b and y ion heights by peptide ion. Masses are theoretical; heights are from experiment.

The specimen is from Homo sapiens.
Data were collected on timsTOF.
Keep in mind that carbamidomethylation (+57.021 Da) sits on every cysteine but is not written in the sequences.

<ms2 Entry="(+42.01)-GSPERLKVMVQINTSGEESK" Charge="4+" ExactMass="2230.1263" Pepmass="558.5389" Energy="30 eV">
<moz>275.13 405.73 546.76 569.27 634.34 661.82 711.35 737.33 810.45 851.37 964.46 1322.63</moz>
<y>381 687 780 551 407 1000 890 652 627 652 322 373</y>
<assignment>"y5^2+" "b7^2+" "y10^2+" "b5" "b11^2+" "y12^2+" "y13^2+" "y7" "b7" "y8" "y9" "y12"</assignment>
</ms2>

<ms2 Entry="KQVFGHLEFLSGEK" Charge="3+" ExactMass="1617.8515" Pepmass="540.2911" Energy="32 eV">
<moz>333.18 349.19 356.23 420.21 461.75 470.26 503.30 530.28 533.29 543.79 560.32 600.33 632.32 680.36 681.86 697.38 736.88 809.40 810.46 922.49 939.50 1116.57</moz>
<y>412 463 644 401 678 802 299 763 463 559 68 373 650 367 627 480 429 1000 689 763 469 294</y>
<assignment>"y3" "b6^2+" "b3" "y4" "y8^2+" "b8^2+" "b4" "y9^2+" "y5" "b9^2+" "b5" "b10^2+" "y11^2+" "y6" "y12^2+" "b6" "b13^2+" "y7" "b7" "y8" "b8" "y10"</assignment>
</ms2>

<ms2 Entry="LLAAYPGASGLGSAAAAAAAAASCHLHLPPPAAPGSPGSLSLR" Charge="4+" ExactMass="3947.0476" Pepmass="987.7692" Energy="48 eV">
<moz>298.21 369.25 521.29 532.31 653.86 686.39 702.39 729.43 757.42 827.46 844.46 873.48 884.00 970.53 1014.56 1041.57 1112.61 1147.10 1148.08 1209.66 1218.13 1324.69 1403.76</moz>
<y>552 69 214 179 379 214 738 407 724 676 200 172 586 345 317 338 1000 379 545 255 62 159 276</y>
<assignment>"b3" "b4" "y11^2+" "b5" "y14^2+" "b7" "y15^2+" "y7" "b8" "y17^2+" "b9" "y9" "y18^2+" "y10" "b11" "y11" "y12" "y23^2+" "b26^2+" "y13" "y25^2+" "y28^2+" "y15"</assignment>
</ms2>

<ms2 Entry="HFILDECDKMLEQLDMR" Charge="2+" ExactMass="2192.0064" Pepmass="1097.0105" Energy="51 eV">
<moz>306.16 398.22 511.30 534.27 626.33 662.33 755.37 791.37 904.46 915.40 1030.43 1163.59 1438.65</moz>
<y>329 921 1000 974 540 322 145 151 164 303 355 243 211</y>
<assignment>"y2" "b3" "b4" "y4" "b5" "y5" "b6" "y6" "y7" "b7" "b8" "y9" "y11"</assignment>
</ms2>

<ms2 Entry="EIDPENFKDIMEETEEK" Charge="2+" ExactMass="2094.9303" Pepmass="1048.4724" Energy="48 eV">
<moz>276.16 455.21 506.25 764.33 845.37 895.37 1008.46 1088.49 1123.48 1512.69</moz>
<y>1000 667 693 640 547 880 747 387 307 253</y>
<assignment>"y2" "b4" "y4" "y6" "b7" "y7" "y8" "b9" "y9" "y12"</assignment>
</ms2>